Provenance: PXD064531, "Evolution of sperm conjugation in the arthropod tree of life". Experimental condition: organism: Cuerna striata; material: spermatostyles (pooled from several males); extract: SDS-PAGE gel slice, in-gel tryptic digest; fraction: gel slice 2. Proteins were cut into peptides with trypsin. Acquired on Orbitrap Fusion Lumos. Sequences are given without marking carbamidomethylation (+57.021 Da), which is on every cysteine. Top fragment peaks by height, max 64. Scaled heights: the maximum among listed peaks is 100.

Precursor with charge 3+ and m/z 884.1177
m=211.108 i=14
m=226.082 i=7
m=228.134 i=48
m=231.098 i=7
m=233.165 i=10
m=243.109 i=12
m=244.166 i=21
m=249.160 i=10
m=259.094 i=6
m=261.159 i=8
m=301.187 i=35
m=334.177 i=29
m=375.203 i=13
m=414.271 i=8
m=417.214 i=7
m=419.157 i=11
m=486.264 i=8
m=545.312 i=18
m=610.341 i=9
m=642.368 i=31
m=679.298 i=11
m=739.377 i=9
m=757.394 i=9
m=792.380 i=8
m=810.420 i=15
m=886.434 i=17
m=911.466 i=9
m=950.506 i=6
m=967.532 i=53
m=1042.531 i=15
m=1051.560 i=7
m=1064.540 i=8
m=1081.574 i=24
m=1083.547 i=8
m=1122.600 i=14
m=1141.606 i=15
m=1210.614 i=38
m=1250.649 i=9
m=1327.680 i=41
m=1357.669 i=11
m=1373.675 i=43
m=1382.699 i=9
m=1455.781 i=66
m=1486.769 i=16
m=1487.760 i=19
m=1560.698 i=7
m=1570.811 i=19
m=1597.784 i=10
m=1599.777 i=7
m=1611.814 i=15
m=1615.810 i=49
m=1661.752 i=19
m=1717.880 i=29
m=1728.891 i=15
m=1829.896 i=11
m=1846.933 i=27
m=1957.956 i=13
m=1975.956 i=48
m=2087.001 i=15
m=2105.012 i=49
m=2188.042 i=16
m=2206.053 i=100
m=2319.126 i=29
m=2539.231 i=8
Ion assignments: 226.082 = b2-NH3, 243.109 = b2, 610.341 = y5, 739.377 = y6, 810.420 = y7, 1051.560 = y9, 1122.600 = y10, 1250.649 = y11, 1599.777 = b15
Proposed peptides:
1) NQLSELQGAVTQMQAQLAEGQLHR	strong, 90%
Modifications: none
Monoisotopic mass: 2649.3293 Da
Precursor error: +0.7 ppm
Matched intensity: 7%
Stretches of unproven order: N1-Q2, L3-M13, Q16-L17, G20-R24
Looks chimeric with: VQFLNSSFIEIYENPIDRPQNK [z=3] - 228.134 = b2, 375.203 = b3, 486.264 = y4, 642.368 = y5, 757.394 = y6, 967.532 = y8, 1081.574 = y9, 1210.614 = y10, 1373.675 = y11, 1486.769 = y12, 1615.810 = y13, 1728.891 = y14